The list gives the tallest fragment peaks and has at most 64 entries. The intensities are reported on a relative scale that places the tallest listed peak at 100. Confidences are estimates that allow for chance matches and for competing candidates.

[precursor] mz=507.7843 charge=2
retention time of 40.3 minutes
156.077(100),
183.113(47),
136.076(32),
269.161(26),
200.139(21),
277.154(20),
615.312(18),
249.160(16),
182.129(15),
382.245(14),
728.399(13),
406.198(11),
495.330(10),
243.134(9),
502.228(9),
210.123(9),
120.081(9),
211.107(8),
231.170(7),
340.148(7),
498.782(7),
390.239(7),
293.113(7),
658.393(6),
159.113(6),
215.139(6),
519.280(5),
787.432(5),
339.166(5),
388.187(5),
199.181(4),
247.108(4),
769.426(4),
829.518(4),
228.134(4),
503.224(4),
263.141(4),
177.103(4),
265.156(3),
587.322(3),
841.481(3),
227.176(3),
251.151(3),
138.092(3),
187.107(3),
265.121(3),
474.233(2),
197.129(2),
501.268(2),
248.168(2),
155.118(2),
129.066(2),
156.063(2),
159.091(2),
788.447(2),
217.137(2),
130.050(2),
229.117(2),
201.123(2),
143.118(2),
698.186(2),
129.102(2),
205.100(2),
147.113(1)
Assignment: QVEYLLIH
Match probability: 0.99
Modifications: none; Mass error: -0.5 ppm; Explained intensity: 71%; Measured neutral mass: 1013.554 Da; Cleavage: one end was not made by the enzyme
Assigned peaks: Imm-Y at 136.08, y1 at 156.08, LL-CO internal at 199.18, a2 at 200.14, VE-CO internal at 201.12, b2-H2O at 210.12, b2-NH3 at 211.11, LL internal at 227.18, b2 at 228.13, VE internal at 229.12, y4^2 at 248.17, YL-CO internal at 249.16, y2-H2O at 251.15, EY-CO internal at 265.12, y2 at 269.16, YL internal at 277.15, EY internal at 293.11, b3-H2O at 339.17, b3-NH3 at 340.15, y3 at 382.25, EYL-H2O internal at 388.19, YLL internal at 390.24, EYL internal at 406.20, y4 at 495.33, parent-H2O^2 at 498.78, b4-H2O at 502.23, EYLL internal at 519.28, b5-H2O at 615.31, y5 at 658.39, b6-H2O at 728.40, y6-H2O at 769.43, y6 at 787.43, b7-H2O at 841.48

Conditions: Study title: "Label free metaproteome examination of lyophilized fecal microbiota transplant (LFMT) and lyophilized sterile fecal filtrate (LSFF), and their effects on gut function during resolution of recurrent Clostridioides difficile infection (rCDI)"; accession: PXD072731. The sample analysed here came from Homo sapiens. The protein sample was treated with trypsin for digestion. Instrument: Orbitrap Exploris 480 (fragmentation by HCD).